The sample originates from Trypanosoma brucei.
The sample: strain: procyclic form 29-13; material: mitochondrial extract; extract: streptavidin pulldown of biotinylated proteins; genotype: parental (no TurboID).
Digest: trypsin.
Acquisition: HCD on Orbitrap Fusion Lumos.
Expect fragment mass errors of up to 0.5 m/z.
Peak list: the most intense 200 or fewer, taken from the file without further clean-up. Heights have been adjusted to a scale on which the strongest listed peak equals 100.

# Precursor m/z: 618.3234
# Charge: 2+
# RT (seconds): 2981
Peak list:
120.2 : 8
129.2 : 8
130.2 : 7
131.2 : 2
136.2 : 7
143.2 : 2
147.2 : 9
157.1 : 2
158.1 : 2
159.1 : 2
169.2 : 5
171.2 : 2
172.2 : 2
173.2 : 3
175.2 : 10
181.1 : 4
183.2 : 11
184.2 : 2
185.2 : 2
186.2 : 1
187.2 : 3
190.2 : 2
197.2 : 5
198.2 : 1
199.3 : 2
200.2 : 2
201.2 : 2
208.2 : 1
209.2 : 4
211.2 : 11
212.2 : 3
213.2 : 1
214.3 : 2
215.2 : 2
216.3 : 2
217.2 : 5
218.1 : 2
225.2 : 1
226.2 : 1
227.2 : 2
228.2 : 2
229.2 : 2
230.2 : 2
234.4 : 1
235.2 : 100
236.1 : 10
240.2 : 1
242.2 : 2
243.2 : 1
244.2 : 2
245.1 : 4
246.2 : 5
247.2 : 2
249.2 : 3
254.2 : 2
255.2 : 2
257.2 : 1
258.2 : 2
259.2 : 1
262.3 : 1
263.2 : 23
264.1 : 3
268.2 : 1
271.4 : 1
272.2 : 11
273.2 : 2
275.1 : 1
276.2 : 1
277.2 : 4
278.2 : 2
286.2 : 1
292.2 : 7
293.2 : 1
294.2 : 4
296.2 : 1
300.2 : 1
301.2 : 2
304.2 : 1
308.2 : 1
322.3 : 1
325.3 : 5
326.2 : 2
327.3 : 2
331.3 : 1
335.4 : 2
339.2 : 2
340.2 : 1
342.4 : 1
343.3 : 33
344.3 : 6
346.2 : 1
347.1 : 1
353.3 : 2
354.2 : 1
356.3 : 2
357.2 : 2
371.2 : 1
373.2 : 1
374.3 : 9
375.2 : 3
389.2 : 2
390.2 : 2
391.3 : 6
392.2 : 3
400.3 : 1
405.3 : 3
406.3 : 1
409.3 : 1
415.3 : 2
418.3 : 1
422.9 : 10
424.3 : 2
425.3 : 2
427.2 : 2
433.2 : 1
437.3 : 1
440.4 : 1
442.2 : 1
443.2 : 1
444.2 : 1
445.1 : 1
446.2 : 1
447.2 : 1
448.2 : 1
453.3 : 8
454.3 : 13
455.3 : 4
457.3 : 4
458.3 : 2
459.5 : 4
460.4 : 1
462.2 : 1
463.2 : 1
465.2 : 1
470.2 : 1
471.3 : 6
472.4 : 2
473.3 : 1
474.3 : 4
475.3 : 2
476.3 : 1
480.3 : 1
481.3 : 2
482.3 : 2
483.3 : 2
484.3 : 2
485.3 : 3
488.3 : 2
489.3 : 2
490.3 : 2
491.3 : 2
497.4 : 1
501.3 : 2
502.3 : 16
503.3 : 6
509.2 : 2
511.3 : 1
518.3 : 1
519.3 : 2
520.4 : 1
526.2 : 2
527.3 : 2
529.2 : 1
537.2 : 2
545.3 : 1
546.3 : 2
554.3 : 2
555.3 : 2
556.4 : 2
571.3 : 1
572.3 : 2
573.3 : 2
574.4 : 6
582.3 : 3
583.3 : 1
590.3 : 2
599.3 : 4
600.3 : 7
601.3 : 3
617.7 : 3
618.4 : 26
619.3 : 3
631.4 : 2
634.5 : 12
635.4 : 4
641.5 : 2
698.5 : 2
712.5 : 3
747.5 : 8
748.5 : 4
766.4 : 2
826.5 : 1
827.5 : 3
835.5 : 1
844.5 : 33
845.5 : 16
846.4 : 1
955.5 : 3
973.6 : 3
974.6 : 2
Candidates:
- DFEPLYQPVK: near certain, 99%
Formula: C59H86N12O17
Monoisotopic mass: 1234.6234 Da
Error: +7.2 ppm
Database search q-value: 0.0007
Protein's organism: Trypanosoma brucei
Residues whose order the peaks leave open: D1-F2, Y6-Q7
Assigned peaks:
235.2  a2
844.5  y7
343.3  y3
263.2  b2
845.5  y7 13C
454.3  y4-NH3
634.5  y5
422.9  y7^2+
147.2  y1
374.3  y6^2+ or b3-H2O
747.5  y6
120.2  Imm-F
453.3  y4-H2O
136.2  Imm-Y
246.2  y2
325.3  y3-H2O
635.4  y5 13C
748.5  y6 13C
455.3  y4-NH3 13C
245.1  b2-H2O
973.6  y8
955.5  y8-H2O
827.5  y7-NH3
974.6  y8 13C